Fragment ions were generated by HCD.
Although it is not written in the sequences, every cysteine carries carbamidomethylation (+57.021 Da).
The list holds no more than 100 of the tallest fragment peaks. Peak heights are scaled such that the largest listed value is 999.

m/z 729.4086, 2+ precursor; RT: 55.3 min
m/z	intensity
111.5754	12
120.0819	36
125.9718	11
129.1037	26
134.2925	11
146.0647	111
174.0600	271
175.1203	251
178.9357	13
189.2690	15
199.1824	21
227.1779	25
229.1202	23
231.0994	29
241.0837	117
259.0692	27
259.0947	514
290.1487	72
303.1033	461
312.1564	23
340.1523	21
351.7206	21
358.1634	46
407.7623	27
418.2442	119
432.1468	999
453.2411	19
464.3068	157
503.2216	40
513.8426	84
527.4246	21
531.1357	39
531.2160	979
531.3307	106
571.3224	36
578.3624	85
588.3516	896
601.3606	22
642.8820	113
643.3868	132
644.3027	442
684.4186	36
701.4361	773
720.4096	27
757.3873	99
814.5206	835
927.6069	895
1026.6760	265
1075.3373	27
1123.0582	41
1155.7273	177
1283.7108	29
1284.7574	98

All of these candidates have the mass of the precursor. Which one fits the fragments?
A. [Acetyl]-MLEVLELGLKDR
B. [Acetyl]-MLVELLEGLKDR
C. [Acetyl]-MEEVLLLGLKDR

Answer: C, [Acetyl]-MEEVLLLGLKDR. Counting the matched b and y ions gives 11 for A, 9 for B and 23 for C.

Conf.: confident
Marked peaks:
432.15  b3
531.22  b4
588.35  y5
927.61  y8
814.52  y7
701.44  y6
259.09  int(EE)
303.10  b2
644.30  b5
174.06  b1
1026.68  y9
175.12  y1
1155.73  y10
464.31  y8(2+)
643.39  y11(2+)+i
418.24  y3
241.08  int(EE-18)
642.88  y11(2+)
146.06  a1
531.33  y4
757.39  b6
1284.76  y11
578.36  y10(2+)
513.84  y9(2+)
290.15  y2
358.16  int(EEV)
503.22  a4
571.32  y5-17
1283.71  b11
231.10  int(EE-28)
407.76  y7(2+)
720.41  precursor-18(2+)
227.18  int(LL)
229.12  int(EV)
340.15  int(EEV-18)
199.18  int(LL-28)